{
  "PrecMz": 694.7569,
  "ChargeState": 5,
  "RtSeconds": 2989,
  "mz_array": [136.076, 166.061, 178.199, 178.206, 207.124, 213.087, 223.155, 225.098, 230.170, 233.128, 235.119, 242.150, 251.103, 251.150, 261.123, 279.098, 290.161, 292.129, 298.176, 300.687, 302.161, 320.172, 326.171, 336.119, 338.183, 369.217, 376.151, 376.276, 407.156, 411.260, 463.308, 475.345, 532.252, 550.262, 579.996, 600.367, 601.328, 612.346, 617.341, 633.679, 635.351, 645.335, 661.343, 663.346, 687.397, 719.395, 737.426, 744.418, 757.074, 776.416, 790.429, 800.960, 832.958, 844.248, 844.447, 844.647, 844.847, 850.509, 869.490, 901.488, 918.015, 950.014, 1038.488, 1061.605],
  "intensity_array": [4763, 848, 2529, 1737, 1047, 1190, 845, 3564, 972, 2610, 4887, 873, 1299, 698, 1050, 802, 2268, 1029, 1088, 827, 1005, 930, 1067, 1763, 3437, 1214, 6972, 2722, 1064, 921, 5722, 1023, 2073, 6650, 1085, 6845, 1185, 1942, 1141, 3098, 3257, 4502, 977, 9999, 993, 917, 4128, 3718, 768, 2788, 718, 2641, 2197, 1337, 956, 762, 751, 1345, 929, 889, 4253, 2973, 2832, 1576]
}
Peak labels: 136.076 is imm. Y | 207.124 is PH-CO internal | 213.087 is PD internal | 223.155 is y(2)-H2O(2+) | 225.098 is b(2) | 230.170 is cleaved tag | 233.128 is PY-CO internal | 235.119 is PH internal | 242.150 is QI internal | 251.103 is YD-CO internal | 251.150 is HI internal | 261.123 is PY internal | 279.098 is YD internal | 292.129 is YGA internal | 298.176 is SLP internal | 300.687 is y(3)(2+) | 320.172 is b(3)-H2O | 326.171 is LPD internal | 336.119 is DYG internal | 338.183 is b(3) | 369.217 is y(4)(2+) | 376.151 is PYD internal | 376.276 is y(1) | 407.156 is DYGA internal | 463.308 is y(2) | 532.252 is b(5)-H2O | 550.262 is b(5) | 600.367 is y(3) | 601.328 is y(13)(3+) | 633.679 is y(14)(3+) | 635.351 is a(6) | 645.335 is b(6)-H2O | 661.343 is PHINAQ internal | 663.346 is b(6) | 687.397 is y(10)-CH4SO(2+) | 719.395 is y(10)(2+) | 737.426 is y(4) | 744.418 is y(11)-CH4SO(2+) | 757.074 is y(18)(3+) | 776.416 is y(11)(2+) | 800.960 is y(12)-CH4SO(2+) | 832.958 is y(12)(2+) | 850.509 is y(5) | 869.490 is y(13)-CH4SO(2+) | 901.488 is y(13)(2+) | 918.015 is y(14)-CH4SO(2+) | 950.014 is y(14)(2+) | 1038.488 is b(9) | 1061.605 is y(7)-CH4SO
Candidate peptides: {"HSLPDLPYDYGALEPHINAQIM[+15.9949]QLHHSK[+229.1629]": "99%"}
Calculated monoisotopic mass: 3468.7451 Da; Mass error: +0.9 ppm; Share of listed intensity explained: 87%; Backbone bonds with an ion: 16 of 27; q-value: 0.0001; Source protein: Superoxide dismutase [Mn], mitochondrial (Sod2, P09671); Residues: 26-53; Protein's organism: Mus musculus; Neutral mass: 3468.748 Da; Residues whose order the peaks leave open: H1-S2, P4-D5, P7-D9, G11-E14, A19-Q23

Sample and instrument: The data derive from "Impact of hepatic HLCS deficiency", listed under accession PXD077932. Sample: Mus musculus. Experimental condition: run type: fraction series; material: liver; genotype: Hlcs floxed; time: 24 h fasted; tmt mix: eGFP-injected control and iCre-injected Hlcs liver knockout; fraction: 2. Enzyme used for proteolysis: trypsin. Tandem mass spectra were obtained on Orbitrap Fusion Lumos by means of HCD fragmentation.